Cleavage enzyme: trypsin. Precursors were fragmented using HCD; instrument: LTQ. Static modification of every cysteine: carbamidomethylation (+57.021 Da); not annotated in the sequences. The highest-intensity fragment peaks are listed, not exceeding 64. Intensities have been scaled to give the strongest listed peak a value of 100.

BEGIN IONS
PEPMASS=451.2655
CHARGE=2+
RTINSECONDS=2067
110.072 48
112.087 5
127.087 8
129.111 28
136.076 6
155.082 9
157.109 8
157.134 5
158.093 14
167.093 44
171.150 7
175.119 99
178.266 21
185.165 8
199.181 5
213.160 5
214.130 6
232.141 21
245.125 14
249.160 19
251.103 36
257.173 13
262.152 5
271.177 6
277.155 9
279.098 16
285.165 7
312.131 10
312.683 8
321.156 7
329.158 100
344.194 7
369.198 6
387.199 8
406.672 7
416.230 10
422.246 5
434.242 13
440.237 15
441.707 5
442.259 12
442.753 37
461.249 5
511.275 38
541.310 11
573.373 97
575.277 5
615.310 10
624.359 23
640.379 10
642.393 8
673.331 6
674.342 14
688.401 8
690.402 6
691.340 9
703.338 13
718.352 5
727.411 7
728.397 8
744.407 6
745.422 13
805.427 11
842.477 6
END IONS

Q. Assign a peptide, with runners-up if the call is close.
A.
1. RGN(deam)IVVSR (99%)

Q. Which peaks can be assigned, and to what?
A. {"b3": 329.158, "y1": 175.119, "y5": 573.373, "precursor-17^2": 442.753, "y2-17": 245.125, "y1-17": 158.093, "y7": 745.422, "precursor-18^2": 442.259, "b5": 541.310, "b6": 640.379, "b3-17": 312.131, "IV-28 internal": 185.165, "y6": 688.401, "y1-18": 157.109, "y7-17": 728.397, "b7": 727.411, "y3-17": 344.194, "b2": 214.130, "immonium R-17": 112.087, "y2": 262.152, "IV internal": 213.160}